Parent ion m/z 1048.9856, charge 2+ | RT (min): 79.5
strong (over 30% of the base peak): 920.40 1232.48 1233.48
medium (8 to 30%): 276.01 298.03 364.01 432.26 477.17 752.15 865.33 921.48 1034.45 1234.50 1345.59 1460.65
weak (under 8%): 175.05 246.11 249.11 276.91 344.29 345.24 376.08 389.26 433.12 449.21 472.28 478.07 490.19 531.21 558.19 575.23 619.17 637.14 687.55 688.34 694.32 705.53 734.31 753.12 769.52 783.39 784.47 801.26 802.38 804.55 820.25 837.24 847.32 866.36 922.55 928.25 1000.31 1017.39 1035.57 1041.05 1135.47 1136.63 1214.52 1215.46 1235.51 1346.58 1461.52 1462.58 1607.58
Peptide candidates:
#1 DC[+57.0215]ITM[+15.9949]DLPTNPEYVSVAR | 99%
PTMs: carbamidomethylation on C2 and oxidation on M5
Calculated monoisotopic mass: 2095.9554 Da
Precursor error: +0.6 ppm
Intensity explained: 74%
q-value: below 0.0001
Taxon: Filifactor alocis
Observed mass: 2095.957 Da
Order not fixed by the main ion series: D1-C2, I3-T4, P11-E12
What each peak is: 175.05 y1; 246.11 y2; 276.01 b2; 345.24 y3; 432.26 y4; 433.12 y4 iso1; 490.19 b4; 531.21 y5; 619.17 b5-H2O; 637.14 b5; 694.32 y6; 734.31 b6-H2O; 752.15 b6; 753.12 b6 iso1; 804.55 y14²⁺; 837.24 a7; 847.32 b7-H2O; 865.33 b7; 866.36 b7 iso1; 920.40 y8; 921.48 y8 iso1; 1017.39 y9-NH3; 1034.45 y9; 1035.57 y9 iso1; 1135.47 y10; 1136.63 y10 iso1; 1214.52 y11-H2O; 1232.48 y11; 1233.48 y11 iso1; 1345.59 y12; 1346.58 y12 iso1; 1460.65 y13; 1461.52 y13 iso1

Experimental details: The sample is from Filifactor alocis. Sample details: material: cells; medium: fastidious anaerobe agar; time: 3 days; extract: tryptic digest (PreOmics iST). The protease used was trypsin. For these measurements the instrument was Orbitrap Fusion and fragmentation was done by HCD. Fragments were measured at unit resolution, so match them within 0.5 m/z.